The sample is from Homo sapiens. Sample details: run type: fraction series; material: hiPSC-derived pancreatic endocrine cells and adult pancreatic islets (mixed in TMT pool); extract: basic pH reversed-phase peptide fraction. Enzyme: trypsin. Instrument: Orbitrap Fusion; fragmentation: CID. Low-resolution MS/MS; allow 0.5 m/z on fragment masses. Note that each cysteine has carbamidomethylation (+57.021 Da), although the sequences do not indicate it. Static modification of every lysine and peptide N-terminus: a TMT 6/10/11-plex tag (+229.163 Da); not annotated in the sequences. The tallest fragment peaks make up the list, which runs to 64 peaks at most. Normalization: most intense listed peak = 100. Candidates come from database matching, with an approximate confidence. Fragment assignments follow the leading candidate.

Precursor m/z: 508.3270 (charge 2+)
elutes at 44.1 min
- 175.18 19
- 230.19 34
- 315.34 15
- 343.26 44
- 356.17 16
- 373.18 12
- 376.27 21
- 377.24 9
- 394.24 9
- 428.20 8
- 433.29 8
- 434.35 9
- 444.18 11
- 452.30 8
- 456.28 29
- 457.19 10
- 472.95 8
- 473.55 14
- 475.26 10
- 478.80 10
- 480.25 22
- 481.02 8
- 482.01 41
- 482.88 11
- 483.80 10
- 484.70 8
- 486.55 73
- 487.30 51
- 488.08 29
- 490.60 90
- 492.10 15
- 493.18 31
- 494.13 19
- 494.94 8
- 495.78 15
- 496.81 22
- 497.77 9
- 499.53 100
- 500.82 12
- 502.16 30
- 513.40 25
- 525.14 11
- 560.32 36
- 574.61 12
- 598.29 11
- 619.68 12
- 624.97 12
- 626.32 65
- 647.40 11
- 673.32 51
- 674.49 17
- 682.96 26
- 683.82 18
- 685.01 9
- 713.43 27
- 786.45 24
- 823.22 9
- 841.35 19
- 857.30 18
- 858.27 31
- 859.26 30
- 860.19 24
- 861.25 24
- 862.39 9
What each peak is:
y1 175.18
b1 343.26
y3-NH3 373.18
a2 428.20
b2 456.28
b2 isotope 457.19
parent-H2O++ 499.53
b3 513.40
y5 560.32
b4 626.32
y6 673.32
y6 isotope 674.49
b5 713.43
ID: LIGISQR - likely; LLGLGSAR - unlikely
More than one peptide fits the precursor and some of the fragments.
Measured neutral mass: 1014.639 Da